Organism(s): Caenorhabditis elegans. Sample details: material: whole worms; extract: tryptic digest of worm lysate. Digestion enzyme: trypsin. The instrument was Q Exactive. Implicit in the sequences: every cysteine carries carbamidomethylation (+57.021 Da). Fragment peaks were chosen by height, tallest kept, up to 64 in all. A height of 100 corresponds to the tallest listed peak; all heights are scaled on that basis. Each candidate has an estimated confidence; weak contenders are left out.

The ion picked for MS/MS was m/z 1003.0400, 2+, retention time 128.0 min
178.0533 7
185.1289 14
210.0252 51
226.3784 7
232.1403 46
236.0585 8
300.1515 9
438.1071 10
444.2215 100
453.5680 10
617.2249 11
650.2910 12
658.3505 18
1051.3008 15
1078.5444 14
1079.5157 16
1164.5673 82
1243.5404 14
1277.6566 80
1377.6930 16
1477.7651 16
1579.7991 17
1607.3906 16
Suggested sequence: LALETTVLSQQYTLPDGR
P(correct): 0.90
Other candidates: n/a
Mass error: +6.3 ppm; Intensity explained: 60%; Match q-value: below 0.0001; Organism: Caenorhabditis elegans; Measured neutral mass: 2004.065 Da
Labelled peaks:
178.0533 7 unknown
185.1289 14 b2
210.0252 51 unknown
226.3784 7 unknown
232.1403 46 y2
236.0585 8 unknown
300.1515 9 unknown
438.1071 10 unknown
444.2215 100 y4
453.5680 10 unknown
617.2249 11 unknown
650.2910 12 unknown
658.3505 18 y6
1051.3008 15 unknown
1078.5444 14 unknown
1079.5157 16 unknown
1164.5673 82 y10
1243.5404 14 unknown
1277.6566 80 y11
1377.6930 16 unknown
1477.7651 16 y13
1579.7991 17 unknown
1607.3906 16 unknown